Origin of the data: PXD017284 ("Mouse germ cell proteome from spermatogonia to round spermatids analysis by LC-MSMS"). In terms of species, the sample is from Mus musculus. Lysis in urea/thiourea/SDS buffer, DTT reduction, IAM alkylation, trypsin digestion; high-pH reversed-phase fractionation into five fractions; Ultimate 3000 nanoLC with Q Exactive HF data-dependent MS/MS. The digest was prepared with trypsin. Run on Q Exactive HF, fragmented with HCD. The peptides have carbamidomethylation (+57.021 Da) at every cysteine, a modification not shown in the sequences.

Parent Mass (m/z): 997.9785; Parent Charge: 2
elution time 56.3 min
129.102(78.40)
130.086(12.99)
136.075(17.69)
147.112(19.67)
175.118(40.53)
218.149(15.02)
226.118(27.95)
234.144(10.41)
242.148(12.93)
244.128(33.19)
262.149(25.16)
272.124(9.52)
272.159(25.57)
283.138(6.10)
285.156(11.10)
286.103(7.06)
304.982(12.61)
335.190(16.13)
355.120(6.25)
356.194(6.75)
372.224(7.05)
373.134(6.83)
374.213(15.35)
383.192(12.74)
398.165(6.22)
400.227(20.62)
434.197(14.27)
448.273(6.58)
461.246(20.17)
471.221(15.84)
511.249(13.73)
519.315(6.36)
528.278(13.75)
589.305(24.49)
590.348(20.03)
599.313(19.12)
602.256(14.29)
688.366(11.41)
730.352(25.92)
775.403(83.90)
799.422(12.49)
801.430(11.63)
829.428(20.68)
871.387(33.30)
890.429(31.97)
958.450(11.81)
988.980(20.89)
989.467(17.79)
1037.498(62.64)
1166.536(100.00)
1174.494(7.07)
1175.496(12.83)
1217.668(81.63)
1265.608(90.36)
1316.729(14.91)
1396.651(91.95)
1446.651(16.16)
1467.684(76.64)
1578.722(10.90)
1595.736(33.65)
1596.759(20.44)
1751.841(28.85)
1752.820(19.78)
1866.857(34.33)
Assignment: KN(deam)GVQAMVEFDSVQSAQR
Estimated probability: 95%
Close rivals: -
Intensity explained: 63%; Protein: Heterogeneous nuclear ribonucleoprotein L (Hnrnpl, Q8R081); Protein's organism: Mus musculus; Precursor neutral mass: 1993.942 Da; Residues whose order the peaks leave open: G3-V4, A16-Q17
Fragment assignments:
129.102(78.40) <?>
130.086(12.99) <?>
136.075(17.69) <?>
147.112(19.67) <?>
175.118(40.53) <y1>
218.149(15.02) <?>
226.118(27.95) <b2-H2O>
234.144(10.41) <?>
242.148(12.93) <?>
244.128(33.19) <b2>
262.149(25.16) <?>
272.124(9.52) <internal N(deam)GV>
272.159(25.57) <?>
283.138(6.10) <b3-H2O>
285.156(11.10) <internal GVQ>
286.103(7.06) <?>
304.982(12.61) <?>
335.190(16.13) <?>
355.120(6.25) <?>
356.194(6.75) <internal GVQA>
372.224(7.05) <?>
373.134(6.83) <?>
374.213(15.35) <y3>
383.192(12.74) <b4-NH3>
398.165(6.22) <?>
400.227(20.62) <?>
434.197(14.27) <?>
448.273(6.58) <?>
461.246(20.17) <y4>
471.221(15.84) <b9-NH3++>
511.249(13.73) <b5-NH3>
519.315(6.36) <?>
528.278(13.75) <b5>
589.305(24.49) <y5>
590.348(20.03) <?>
599.313(19.12) <b6>
602.256(14.29) <?>
688.366(11.41) <y6>
730.352(25.92) <b7>
775.403(83.90) <y7>
799.422(12.49) <?>
801.430(11.63) <a8>
829.428(20.68) <b8>
871.387(33.30) <?>
890.429(31.97) <y8>
958.450(11.81) <?>
988.980(20.89) <precursor-H2O++>
989.467(17.79) <precursor-NH3++>
1037.498(62.64) <y9>
1166.536(100.00) <y10>
1174.494(7.07) <?>
1175.496(12.83) <?>
1217.668(81.63) <?>
1265.608(90.36) <y11>
1316.729(14.91) <?>
1396.651(91.95) <y12>
1446.651(16.16) <?>
1467.684(76.64) <y13>
1578.722(10.90) <y14-NH3>
1595.736(33.65) <y14>
1596.759(20.44) <?>
1751.841(28.85) <y16>
1752.820(19.78) <?>
1866.857(34.33) <y17>